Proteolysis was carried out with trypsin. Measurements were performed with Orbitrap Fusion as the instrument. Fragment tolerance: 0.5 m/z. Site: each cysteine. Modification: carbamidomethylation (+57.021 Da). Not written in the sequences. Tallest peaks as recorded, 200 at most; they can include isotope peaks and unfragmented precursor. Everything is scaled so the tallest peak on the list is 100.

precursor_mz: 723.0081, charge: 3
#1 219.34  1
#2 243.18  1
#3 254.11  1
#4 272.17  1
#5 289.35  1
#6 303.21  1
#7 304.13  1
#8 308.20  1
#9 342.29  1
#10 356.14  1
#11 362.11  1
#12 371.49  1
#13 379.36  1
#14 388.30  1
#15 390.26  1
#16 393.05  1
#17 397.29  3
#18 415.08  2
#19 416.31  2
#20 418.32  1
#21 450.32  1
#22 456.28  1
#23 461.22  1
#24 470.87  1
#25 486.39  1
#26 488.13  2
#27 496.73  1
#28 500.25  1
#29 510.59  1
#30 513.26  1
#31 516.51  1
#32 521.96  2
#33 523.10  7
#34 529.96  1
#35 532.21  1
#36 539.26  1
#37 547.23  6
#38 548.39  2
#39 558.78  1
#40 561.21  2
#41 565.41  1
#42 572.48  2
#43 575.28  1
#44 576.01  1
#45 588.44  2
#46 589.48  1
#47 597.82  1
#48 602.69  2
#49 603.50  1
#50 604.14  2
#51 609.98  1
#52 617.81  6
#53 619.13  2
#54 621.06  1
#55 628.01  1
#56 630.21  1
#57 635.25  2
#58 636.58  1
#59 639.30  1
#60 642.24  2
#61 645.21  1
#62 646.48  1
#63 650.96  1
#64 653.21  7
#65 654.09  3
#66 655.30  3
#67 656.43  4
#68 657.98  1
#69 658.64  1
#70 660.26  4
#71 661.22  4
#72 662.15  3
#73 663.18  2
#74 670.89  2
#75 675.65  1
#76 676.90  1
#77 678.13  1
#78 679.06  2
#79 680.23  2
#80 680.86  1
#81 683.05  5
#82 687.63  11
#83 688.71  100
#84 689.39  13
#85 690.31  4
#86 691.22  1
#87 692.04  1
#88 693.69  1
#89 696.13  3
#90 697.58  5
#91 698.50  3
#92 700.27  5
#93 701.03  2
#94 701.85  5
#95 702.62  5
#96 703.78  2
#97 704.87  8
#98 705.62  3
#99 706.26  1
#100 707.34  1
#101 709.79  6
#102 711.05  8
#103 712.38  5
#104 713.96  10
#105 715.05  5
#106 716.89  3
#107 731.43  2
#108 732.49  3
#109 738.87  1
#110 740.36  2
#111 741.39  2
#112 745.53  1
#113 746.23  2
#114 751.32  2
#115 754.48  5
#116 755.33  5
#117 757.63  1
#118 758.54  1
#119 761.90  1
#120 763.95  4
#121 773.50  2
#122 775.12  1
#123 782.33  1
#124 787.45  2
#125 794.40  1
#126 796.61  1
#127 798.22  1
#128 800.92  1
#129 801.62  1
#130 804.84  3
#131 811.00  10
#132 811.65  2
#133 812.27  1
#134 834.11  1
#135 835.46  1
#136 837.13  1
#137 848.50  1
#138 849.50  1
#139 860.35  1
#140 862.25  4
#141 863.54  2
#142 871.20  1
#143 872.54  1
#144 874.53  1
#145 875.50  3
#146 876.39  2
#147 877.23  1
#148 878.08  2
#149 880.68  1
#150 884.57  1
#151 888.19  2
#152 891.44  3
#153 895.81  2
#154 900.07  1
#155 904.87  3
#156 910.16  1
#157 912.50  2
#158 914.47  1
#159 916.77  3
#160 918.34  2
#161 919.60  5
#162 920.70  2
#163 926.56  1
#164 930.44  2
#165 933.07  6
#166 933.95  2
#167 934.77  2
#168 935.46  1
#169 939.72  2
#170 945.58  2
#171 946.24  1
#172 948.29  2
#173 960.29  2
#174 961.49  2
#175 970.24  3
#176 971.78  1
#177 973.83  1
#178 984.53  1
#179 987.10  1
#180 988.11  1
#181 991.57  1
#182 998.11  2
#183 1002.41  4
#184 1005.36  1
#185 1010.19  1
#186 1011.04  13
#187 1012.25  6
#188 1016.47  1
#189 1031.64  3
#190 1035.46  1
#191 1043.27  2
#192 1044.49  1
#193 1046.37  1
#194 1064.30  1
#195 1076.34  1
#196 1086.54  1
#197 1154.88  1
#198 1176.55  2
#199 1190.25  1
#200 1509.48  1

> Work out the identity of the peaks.
b18^2+	1011.04
b14^2+	811.00
b10^2+	617.81
y5	547.23
b16^2+	933.07
b13^2+	754.48
y6	660.26
b15^2+	875.50
b17^2+	961.49
b9^2+	561.21
y7	731.43
b7	863.54

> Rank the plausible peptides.
1. RYMPADEEELAMALEDGVK (very high)

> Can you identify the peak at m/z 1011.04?
m/z 1011.04: b18^2+, the first 18 residues (RYMPADEEELAMALEDGV), charge 2+.

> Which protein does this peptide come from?
Selenate reductase subunit YgfK (B2M23_18870, A0AAC9QXC5), residues 703 to 721; the same sequence is also encoded elsewhere (other genes: 2).

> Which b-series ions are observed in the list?
b7, b9, b10, b13, b14, b15, b16, b17 and b18.